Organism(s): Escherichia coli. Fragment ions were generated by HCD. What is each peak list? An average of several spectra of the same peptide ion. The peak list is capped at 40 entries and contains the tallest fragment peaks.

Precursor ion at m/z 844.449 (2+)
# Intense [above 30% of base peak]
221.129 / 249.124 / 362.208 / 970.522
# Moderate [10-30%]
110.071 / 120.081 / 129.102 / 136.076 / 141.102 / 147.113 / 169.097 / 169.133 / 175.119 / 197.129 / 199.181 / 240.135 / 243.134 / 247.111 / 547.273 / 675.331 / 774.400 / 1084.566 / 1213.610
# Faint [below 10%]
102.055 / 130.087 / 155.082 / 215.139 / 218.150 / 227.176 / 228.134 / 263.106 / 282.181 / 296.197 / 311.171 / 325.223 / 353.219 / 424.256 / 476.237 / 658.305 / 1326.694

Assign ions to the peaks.
147.11 (y1 +K) | 218.15 (y2 +A) | 476.24 (y4 +EE) | 547.27 (y5 +A) | 675.33 (y6 +Q) | 774.40 (y7 +V) | 970.52 (y9 +PV) | 1084.57 (y10 +N) | 1213.61 (y11 +E) | 1326.69 (y12 +I) | 249.12 (b2 +TF) | 362.21 (b3 +I) | 129.10 (y1-H2O) | 130.09 (y1-NH3) | 658.31 (y6-NH3) | 221.13 (a2) | 169.13 (internal PV-CO) | 197.13 (internal PV) | 199.18 (internal II-CO) | 215.14 (internal IE-CO) | 227.18 (internal II) | 228.13 (internal VQ) | 243.13 (internal IE) | 296.20 (internal PVV) | 311.17 (internal NPV) | 424.26 (internal PVVQ) | 102.06 (immonium E) | 120.08 (immonium F)

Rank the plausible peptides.
#1 TFIIENPVVQAEEAK (99%)